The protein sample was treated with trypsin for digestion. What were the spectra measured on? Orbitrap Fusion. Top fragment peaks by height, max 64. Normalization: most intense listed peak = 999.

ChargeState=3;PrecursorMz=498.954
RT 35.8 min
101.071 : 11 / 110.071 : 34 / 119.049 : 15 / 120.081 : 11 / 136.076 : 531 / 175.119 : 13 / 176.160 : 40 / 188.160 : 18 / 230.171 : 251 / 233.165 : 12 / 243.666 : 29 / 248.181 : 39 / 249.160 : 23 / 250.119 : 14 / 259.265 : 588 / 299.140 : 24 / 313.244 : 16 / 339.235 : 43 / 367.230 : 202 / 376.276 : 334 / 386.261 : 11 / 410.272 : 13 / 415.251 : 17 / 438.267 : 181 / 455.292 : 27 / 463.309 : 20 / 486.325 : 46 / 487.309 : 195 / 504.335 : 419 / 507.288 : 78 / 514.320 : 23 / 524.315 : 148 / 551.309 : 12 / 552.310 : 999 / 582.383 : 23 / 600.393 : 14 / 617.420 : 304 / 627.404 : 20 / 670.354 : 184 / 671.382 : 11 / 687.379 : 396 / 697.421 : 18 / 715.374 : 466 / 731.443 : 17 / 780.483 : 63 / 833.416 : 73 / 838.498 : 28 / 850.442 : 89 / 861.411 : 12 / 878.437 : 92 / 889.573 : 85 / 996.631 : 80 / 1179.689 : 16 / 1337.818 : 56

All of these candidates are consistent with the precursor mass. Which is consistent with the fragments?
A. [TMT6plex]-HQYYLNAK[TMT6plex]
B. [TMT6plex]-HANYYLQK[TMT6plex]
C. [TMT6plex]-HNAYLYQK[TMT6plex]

[TMT6plex]-HANYYLQK[TMT6plex], option B.

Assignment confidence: firm
Ion assignments: 101.07 imm. Q; 110.07 imm. H; 136.08 imm. Y; 230.17 intact tag; 339.24 a1; 367.23 b1; 376.28 y1; 410.27 a2; 438.27 b2; 486.33 y2-18; 487.31 y2-17; 504.34 y2; 524.32 a3; 552.31 b3; 600.39 y3-17; 617.42 y3; 687.38 a4; 715.37 b4; 780.48 y4; 850.44 a5; 861.41 b5-17; 878.44 b5